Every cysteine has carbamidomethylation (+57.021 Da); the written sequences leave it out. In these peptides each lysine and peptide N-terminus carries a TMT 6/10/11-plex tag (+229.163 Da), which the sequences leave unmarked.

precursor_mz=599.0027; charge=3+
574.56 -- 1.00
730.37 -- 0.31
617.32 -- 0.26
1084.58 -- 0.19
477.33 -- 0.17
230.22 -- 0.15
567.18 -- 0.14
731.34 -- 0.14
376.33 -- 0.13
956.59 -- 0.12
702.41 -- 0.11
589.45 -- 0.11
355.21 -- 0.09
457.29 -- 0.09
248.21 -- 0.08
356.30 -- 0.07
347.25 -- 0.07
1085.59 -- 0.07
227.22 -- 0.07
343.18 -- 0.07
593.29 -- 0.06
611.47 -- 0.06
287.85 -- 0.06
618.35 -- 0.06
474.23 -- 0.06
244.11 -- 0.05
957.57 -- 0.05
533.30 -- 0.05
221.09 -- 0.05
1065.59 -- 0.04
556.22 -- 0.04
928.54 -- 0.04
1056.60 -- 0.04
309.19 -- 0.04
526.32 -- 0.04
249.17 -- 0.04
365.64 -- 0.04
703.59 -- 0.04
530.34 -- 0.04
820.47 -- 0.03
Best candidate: INCIPEQHPTK [very strong, 99%]
Bonds covered: 9 of 10
Source protein: Sucrase-isomaltase, intestinal (Sis, F8VQM5)
Position in protein: 65-75
Species: Mus musculus
Observed mass: 1793.986 Da
Residues the ladder does not order: P5-E6
Peaks accounted for: 287.85 (y3^2) | 343.18 (b1) | 376.33 (y1) | 457.29 (b2) | 477.33 (y2) | 533.30 (y7^2) | 574.56 (y3) | 589.45 (a3 or y8^2) | 611.47 (b8^2) | 617.32 (b3) | 618.35 (b3 M+1) | 702.41 (a4) | 730.37 (b4) | 731.34 (b4 M+1) | 956.59 (b6) | 957.57 (b6 M+1) | 1065.59 (y7) | 1084.58 (b7) | 1085.59 (b7 M+1)

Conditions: This sample is of Mus musculus origin. Enzyme: trypsin. Instrument = Orbitrap Eclipse. Expect fragment mass errors of up to 0.5 m/z.